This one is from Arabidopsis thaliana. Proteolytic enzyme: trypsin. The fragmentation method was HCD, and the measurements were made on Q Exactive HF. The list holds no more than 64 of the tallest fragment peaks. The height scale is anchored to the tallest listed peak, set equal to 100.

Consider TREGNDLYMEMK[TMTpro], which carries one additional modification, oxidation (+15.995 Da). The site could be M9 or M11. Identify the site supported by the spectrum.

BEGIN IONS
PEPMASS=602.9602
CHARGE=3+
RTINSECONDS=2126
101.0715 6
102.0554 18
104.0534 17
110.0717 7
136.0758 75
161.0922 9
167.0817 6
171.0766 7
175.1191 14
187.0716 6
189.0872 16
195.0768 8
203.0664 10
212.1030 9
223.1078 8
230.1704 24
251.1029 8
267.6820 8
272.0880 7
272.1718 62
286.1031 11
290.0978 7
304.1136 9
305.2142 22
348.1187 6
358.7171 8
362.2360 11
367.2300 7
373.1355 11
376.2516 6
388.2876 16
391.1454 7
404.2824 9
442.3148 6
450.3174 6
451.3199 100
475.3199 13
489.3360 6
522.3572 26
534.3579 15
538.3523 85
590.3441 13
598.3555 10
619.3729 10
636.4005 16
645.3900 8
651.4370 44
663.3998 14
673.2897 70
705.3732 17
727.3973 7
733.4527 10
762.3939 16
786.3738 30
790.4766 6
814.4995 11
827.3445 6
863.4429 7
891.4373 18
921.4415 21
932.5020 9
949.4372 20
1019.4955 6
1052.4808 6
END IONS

The site turns out to be M11: TREGNDLYMEM[Oxidation]K[TMTpro]. M11 accounts for y(2) at 598.3555 and y(3) at 727.3973, which M9 cannot do.

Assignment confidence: 99%
Ion assignments: 102.06: immonium E, 104.05: immonium M, 136.08: immonium Y, 305.21: intact tag, 451.32: y(1), 534.36: y(2)-CH4SO, 598.36: y(2), 663.40: y(3)-CH4SO, 673.29: b(6), 727.40: y(3), 786.37: b(7), 921.44: a(8), 949.44: b(8)